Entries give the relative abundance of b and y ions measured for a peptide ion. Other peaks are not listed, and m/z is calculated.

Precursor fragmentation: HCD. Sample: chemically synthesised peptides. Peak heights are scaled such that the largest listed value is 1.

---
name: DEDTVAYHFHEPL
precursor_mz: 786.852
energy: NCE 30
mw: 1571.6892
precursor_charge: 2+
mz_values: [132.102, 229.155, 245.077, 358.197, 360.104, 461.151, 495.256, 556.780, 560.220, 607.304, 608.257, 631.257, 642.325, 664.817, 672.778, 721.305, 779.383, 931.379, 942.447, 1013.484, 1078.448, 1112.552, 1213.600, 1215.506, 1328.627, 1344.549]
intensity_values: [0.060, 1.000, 0.220, 0.040, 0.120, 0.250, 0.130, 0.030, 0.040, 0.050, 0.040, 0.080, 0.060, 0.030, 0.070, 0.040, 0.120, 0.060, 0.140, 0.240, 0.100, 0.070, 0.040, 0.140, 0.050, 0.300]
assignment: ["y1", "y2", "b2", "y3", "b3", "b4", "y4", "y9^2", "b5", "y10^2", "b10^2", "b6", "y5", "y11^2", "b11^2", "b12^2", "y6", "b8", "y7", "y8", "b9", "y9", "y10", "b10", "y11", "b11"]

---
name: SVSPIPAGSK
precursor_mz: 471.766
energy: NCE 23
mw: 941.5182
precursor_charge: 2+
mz_values: [187.108, 274.140, 286.674, 335.200, 378.716, 459.256, 572.340, 669.393, 756.425]
intensity_values: [0.460, 0.220, 0.020, 0.210, 0.870, 0.260, 0.050, 0.520, 1.000]
assignment: ["b2", "b3", "y6^2", "y7^2", "y8^2", "y5", "y6", "y7", "y8"]

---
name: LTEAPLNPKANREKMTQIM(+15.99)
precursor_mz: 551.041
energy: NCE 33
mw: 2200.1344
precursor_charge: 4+
mz_values: [166.053, 215.139, 279.137, 344.182, 407.196, 415.219, 488.255, 508.244, 512.271, 526.269, 563.964, 565.307, 575.317, 596.315, 598.989, 619.305, 619.994, 641.675, 663.008, 679.370, 683.352, 696.691, 731.879, 788.900, 845.442, 847.456, 893.969, 897.980, 929.487, 962.009, 994.009, 1462.750]
intensity_values: [0.700, 0.350, 0.260, 0.020, 0.020, 0.020, 0.040, 0.020, 0.020, 0.050, 0.030, 0.030, 0.140, 1.000, 0.090, 0.030, 0.410, 0.020, 0.080, 0.020, 0.030, 0.090, 0.370, 0.220, 0.120, 0.080, 0.490, 0.050, 0.210, 0.040, 0.010, 0.010]
assignment: ["y1", "b2", "y2", "b3", "y3", "b4", "y12^3", "y4", "b5", "y13^3", "y14^3", "b15^3", "b11^2", "y15^3", "b16^3", "y10^2", "y16^3", "b17^3", "y17^3", "b18^3", "y11^2", "y18^3", "y12^2", "y13^2", "y14^2", "b15^2", "y15^2", "b16^2", "y16^2", "b17^2", "y17^2", "y12"]

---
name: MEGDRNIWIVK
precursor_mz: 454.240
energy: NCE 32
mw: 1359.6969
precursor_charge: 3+
mz_values: [147.113, 246.181, 261.090, 359.265, 464.790, 501.727, 522.303, 545.345, 550.814, 615.336, 703.283, 772.472, 816.367, 1002.446, 1115.530]
intensity_values: [0.960, 0.790, 0.160, 0.180, 0.120, 0.020, 0.030, 0.160, 0.870, 1.000, 0.070, 0.030, 0.090, 0.100, 0.040]
assignment: ["y1", "y2", "b2", "y3", "y7^2", "b8^2", "y8^2", "y4", "y9^2", "y10^2", "b6", "y6", "b7", "b8", "b9"]

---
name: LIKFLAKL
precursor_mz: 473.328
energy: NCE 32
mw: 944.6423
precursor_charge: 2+
mz_values: [132.102, 227.175, 260.197, 331.234, 355.270, 360.244, 407.781, 416.786, 444.318, 502.339, 591.386, 615.423, 686.460, 719.481, 814.555, 832.565]
intensity_values: [0.210, 0.200, 0.310, 0.250, 0.050, 0.330, 0.030, 0.280, 0.190, 0.150, 0.470, 0.070, 0.140, 1.000, 0.020, 0.220]
assignment: ["y1", "b2", "y2", "y3", "b3", "y6^2", "b7^2", "y7^2", "y4", "b4", "y5", "b5", "b6", "y6", "b7", "y7"]

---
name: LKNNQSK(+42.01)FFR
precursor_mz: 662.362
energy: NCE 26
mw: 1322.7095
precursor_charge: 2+
mz_values: [175.119, 242.186, 322.187, 356.229, 469.256, 470.272, 541.773, 598.331, 605.820, 639.361, 726.393, 854.452, 855.468, 968.495, 1002.537, 1082.538, 1149.605]
intensity_values: [0.070, 0.250, 0.070, 0.080, 0.100, 0.040, 0.040, 0.020, 0.520, 0.080, 0.230, 0.130, 0.050, 0.240, 0.020, 1.000, 0.040]
assignment: ["y1", "b2", "y2", "b3", "y3", "b4", "y8^2", "b5", "y9^2", "y4", "y5", "y6", "b7", "y7", "b8", "y8", "b9"]

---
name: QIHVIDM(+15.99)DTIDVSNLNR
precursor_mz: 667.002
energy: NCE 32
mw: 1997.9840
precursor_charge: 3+
mz_values: [175.119, 242.150, 289.162, 379.209, 402.246, 427.215, 478.277, 484.729, 516.289, 535.253, 591.361, 603.321, 649.308, 702.389, 706.388, 817.416, 853.424, 930.500, 968.451, 1031.548, 1069.498, 1297.609]
intensity_values: [0.080, 0.010, 0.060, 0.100, 0.060, 0.010, 0.100, 0.040, 0.140, 0.110, 0.090, 0.660, 0.040, 0.390, 0.080, 1.000, 0.050, 0.230, 0.070, 0.030, 0.090, 0.010]
assignment: ["y1", "b2", "y2", "b3", "y3", "b7^2", "b4", "b8^2", "y4", "b9^2", "b5", "y5", "b11^2", "y6", "b6", "y7", "b7", "y8", "b8", "y9", "b9", "b11"]

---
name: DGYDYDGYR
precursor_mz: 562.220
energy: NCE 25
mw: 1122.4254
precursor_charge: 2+
mz_values: [173.056, 175.119, 336.119, 338.182, 395.204, 451.146, 476.196, 504.707, 510.231, 614.209, 673.294, 788.321, 951.384, 1008.406]
intensity_values: [0.090, 0.040, 0.160, 0.020, 0.230, 0.160, 0.170, 0.010, 0.340, 0.030, 0.530, 1.000, 0.100, 0.010]
assignment: ["b2", "y1", "b3", "y2", "y3", "b4", "y7^2", "y8^2", "y4", "b5", "y5", "y6", "y7", "y8"]

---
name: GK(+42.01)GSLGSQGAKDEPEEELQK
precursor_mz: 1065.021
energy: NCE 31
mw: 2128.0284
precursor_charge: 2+
mz_values: [147.113, 228.134, 275.171, 285.156, 372.188, 388.255, 485.272, 517.298, 646.341, 757.384, 806.876, 822.889, 872.436, 879.431, 922.947, 951.458, 991.969, 1001.479, 1116.505, 1128.564, 1244.600, 1257.607, 1372.659, 1483.702, 1644.771]
intensity_values: [0.080, 0.370, 0.420, 0.150, 0.170, 0.550, 0.140, 0.310, 0.200, 0.190, 0.120, 0.420, 1.000, 0.350, 0.120, 0.730, 0.140, 0.380, 0.460, 0.580, 0.210, 0.890, 0.530, 0.170, 0.350]
assignment: ["y1", "b2", "y2", "b3", "b4", "y3", "b5", "y4", "y5", "b8", "b16^2", "y15^2", "y7", "y16^2", "y17^2", "y18^2", "b19^2", "y8", "y9", "b12", "y10", "b13", "y12", "b15", "y15"]

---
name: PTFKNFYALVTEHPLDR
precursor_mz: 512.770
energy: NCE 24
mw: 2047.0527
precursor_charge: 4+
mz_values: [175.119, 199.108, 250.645, 294.661, 319.174, 322.838, 360.533, 368.195, 383.696, 384.212, 403.230, 434.220, 438.566, 449.727, 474.271, 483.754, 485.245, 487.589, 500.283, 516.933, 540.296, 541.787, 568.302, 575.814, 588.314, 591.321, 617.325, 625.321, 637.342, 641.845, 651.007, 657.346, 730.880, 735.382, 766.384, 774.896, 787.902, 851.949, 867.432, 898.446, 966.500, 969.483]
intensity_values: [0.070, 0.090, 0.150, 0.020, 0.090, 0.020, 0.040, 0.060, 0.020, 0.020, 0.020, 0.290, 0.040, 0.210, 0.030, 0.550, 0.210, 0.030, 0.370, 0.270, 0.570, 0.150, 0.060, 1.000, 0.020, 0.040, 0.420, 0.030, 0.070, 0.040, 0.460, 0.200, 0.040, 0.060, 0.040, 0.040, 0.070, 0.020, 0.070, 0.030, 0.020, 0.070]
assignment: ["y1", "b2", "y4^2", "b5^2", "y5^2", "y8^3", "y9^3", "b6^2", "y6^2", "y10^3", "y3", "y7^2", "y11^3", "b7^2", "b4", "y8^2", "b8^2", "y12^3", "y4", "b13^3", "y9^2", "b9^2", "y14^3", "y10^2", "b5", "b10^2", "y15^3", "b16^3", "y5", "b11^2", "y16^3", "y11^2", "y12^2", "b6", "y6", "b13^2", "y13^2", "y14^2", "y7", "b7", "y8", "b8"]

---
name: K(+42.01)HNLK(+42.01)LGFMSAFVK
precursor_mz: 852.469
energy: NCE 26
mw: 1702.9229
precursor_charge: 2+
mz_values: [147.113, 308.172, 393.250, 422.215, 464.287, 535.299, 577.313, 682.359, 705.404, 729.882, 767.416, 779.416, 818.488, 886.449, 999.533, 1169.639, 1282.723, 1396.766, 1458.756]
intensity_values: [0.120, 1.000, 0.140, 0.290, 0.080, 0.260, 0.100, 0.100, 0.380, 0.100, 0.490, 0.100, 0.240, 0.370, 0.320, 0.270, 0.270, 0.710, 0.110]
assignment: ["y1", "b2", "y3", "b3", "y4", "b4", "b9^2", "y6", "b5", "b12^2", "y13^2", "b13^2", "b6", "y8", "y9", "y10", "y11", "y12", "b12"]

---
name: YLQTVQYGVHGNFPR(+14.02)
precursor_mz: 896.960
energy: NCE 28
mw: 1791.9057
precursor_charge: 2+
mz_values: [277.155, 286.187, 405.213, 506.261, 604.320, 605.329, 644.333, 694.857, 741.379, 758.886, 815.428, 840.448, 897.469, 1060.532, 1188.591, 1189.600, 1287.659, 1388.707]
intensity_values: [0.010, 0.010, 0.030, 0.030, 0.060, 0.030, 0.010, 0.030, 0.070, 0.030, 0.010, 0.010, 1.000, 0.120, 0.150, 0.100, 0.050, 0.050]
assignment: ["b2", "y2", "b3", "b4", "y5", "b5", "y11^2", "y12^2", "y6", "y13^2", "y14^2", "y7", "y8", "y9", "y10", "b10", "y11", "y12"]

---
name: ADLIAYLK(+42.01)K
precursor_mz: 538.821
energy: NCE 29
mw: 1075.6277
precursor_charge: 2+
mz_values: [147.113, 187.071, 300.155, 317.218, 389.247, 413.239, 430.302, 484.277, 593.366, 664.403, 777.487, 890.571, 1005.598]
intensity_values: [0.040, 0.100, 0.470, 0.160, 0.020, 0.080, 0.130, 0.020, 0.290, 1.000, 0.360, 0.090, 0.030]
assignment: ["y1", "b2", "b3", "y2", "y6^2", "b4", "y3", "b5", "y4", "y5", "y6", "y7", "y8"]

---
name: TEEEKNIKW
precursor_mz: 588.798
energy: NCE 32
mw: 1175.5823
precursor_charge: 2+
mz_values: [205.097, 231.098, 333.192, 360.140, 446.276, 473.753, 486.753, 489.183, 538.275, 560.319, 617.278, 688.414, 731.321, 817.457, 844.405, 946.499, 972.500, 1075.542]
intensity_values: [0.500, 1.000, 0.450, 0.230, 0.050, 0.100, 0.080, 0.150, 0.120, 0.110, 0.130, 0.240, 0.540, 0.250, 0.620, 0.530, 0.120, 0.070]
assignment: ["y1", "b2", "y2", "b3", "y3", "y7^2", "b8^2", "b4", "y8^2", "y4", "b5", "y5", "b6", "y6", "b7", "y7", "b8", "y8"]